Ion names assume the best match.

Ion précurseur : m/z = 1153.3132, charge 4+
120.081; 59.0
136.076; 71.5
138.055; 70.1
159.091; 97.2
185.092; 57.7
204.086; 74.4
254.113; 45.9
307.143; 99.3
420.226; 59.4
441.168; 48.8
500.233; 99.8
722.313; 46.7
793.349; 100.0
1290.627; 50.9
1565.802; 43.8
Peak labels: imm. F 120.081, imm. Y 136.076, imm. W 159.091, PS internal 185.092, y2 307.143, y3 420.226, PSSLD internal 500.233, PFTNFD internal 722.313, b7 793.349, b12 1290.627, y13 1565.802
Top candidate: APFTNFDPSSLLPSSLDYWTYFGSLTHPPLHESVTWVIC[Carbamidomethyl]K
Match confidence: 60%

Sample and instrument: Sample source (organism): Rattus norvegicus. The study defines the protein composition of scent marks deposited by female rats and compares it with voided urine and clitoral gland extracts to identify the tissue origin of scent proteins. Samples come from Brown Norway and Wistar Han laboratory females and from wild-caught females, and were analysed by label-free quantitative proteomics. Scent marks, urine or clitoral gland extracts diluted in 25 mM ammonium bicarbonate, in-solution trypsin digestion; nanoLC C18 (50 cm) 3-40% acetonitrile gradient, Q Exactive or Q Exactive HF, DDA top-10 HCD, label-free quantification. Sample details: method: nanoLC-MS/MS, data-dependent acquisition, label-free. Proteins were proteolysed with trypsin.